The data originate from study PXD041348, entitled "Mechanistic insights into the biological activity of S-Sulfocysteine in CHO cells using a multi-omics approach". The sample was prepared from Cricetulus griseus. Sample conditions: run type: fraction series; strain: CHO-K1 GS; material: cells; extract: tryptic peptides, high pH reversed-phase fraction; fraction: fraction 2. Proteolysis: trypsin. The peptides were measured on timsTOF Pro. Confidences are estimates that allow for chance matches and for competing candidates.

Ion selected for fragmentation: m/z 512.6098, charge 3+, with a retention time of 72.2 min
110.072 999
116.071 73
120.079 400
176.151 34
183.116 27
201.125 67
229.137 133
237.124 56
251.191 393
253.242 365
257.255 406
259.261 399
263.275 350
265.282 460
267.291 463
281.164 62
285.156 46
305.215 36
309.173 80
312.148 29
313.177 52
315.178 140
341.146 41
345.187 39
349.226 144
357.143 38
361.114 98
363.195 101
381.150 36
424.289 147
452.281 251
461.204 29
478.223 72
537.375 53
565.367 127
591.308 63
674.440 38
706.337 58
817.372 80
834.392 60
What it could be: {"[+304.2071]-FLHQDIDSTR": "secure, 99%"}
Formula: C61[13C]7H107N17[15N]2O21
Theoretical neutral mass: 1534.8064 Da
Intensity explained: 39%
Cleavages seen: 7 of 9
Order taken from the database: S8-R10
Annotated peaks:
imm. H: 110.072
imm. F: 120.079
intact tag: 305.215
y3-H2O: 345.187
y3: 363.195
HQD internal: 381.150
a1: 424.289
b1: 452.281
y4: 478.223
a2: 537.375
b2: 565.367
y5: 591.308
y6: 706.337
y7-NH3: 817.372
y7: 834.392